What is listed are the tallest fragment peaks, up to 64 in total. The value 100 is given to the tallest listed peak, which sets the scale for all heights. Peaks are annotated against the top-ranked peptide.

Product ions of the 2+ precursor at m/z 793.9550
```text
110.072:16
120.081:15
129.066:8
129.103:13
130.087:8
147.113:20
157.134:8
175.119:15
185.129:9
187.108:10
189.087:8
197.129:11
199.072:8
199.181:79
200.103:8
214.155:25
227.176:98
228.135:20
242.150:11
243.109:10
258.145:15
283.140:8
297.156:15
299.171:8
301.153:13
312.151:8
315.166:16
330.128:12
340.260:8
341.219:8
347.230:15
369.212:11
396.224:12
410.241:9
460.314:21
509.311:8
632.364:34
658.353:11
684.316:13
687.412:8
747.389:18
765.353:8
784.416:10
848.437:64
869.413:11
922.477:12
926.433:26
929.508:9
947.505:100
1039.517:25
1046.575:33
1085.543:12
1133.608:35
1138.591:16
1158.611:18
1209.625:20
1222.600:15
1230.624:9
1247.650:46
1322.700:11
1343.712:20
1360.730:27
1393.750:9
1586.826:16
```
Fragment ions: 147.113 is y1 +K; 347.230 is y3 +TV; 460.314 is y4 +L; 632.364 is y6 +GD; 747.389 is y7 +D; 848.437 is y8 +T; 947.505 is y9 +V; 1046.575 is y10 +V; 1133.608 is y11 +S; 1247.650 is y12 +N; 1360.730 is y13 +L; 227.176 is b2 +IL; 340.260 is b3 +L; 129.103 is y1-H2O; 130.087 is y1-NH3; 1230.624 is y12-NH3; 1343.712 is y13-NH3; 199.181 is a2; 187.108 is int SV; 228.135 is int LN; 283.140 is int NSV-H2O; 297.156 is int LNS-H2O; 301.153 is int NSV; 315.166 is int LNS; 341.219 is int LLN
Ranking:
  ILLNSVVTDGDLTVK - 0.99
PTMs: none
Chemical formula: C70H123N17O24
Theoretical neutral mass: 1585.8927 Da
Matched intensity: 60%
Bonds covered: 11 of 14
From protein: NAD-specific glutamate dehydrogenase (gdhB2, A0ABY3Z564)
Residues: 1225-1239

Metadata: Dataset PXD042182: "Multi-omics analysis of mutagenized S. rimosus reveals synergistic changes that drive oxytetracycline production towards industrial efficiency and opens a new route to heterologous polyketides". The sample was prepared from Streptomyces rimosus subsp. rimosus. Experimental condition: material: cells. Proteins were proteolysed with trypsin. For these measurements the instrument was Q Exactive HF. Charge deconvolution was applied to those fragments whose charge was readable.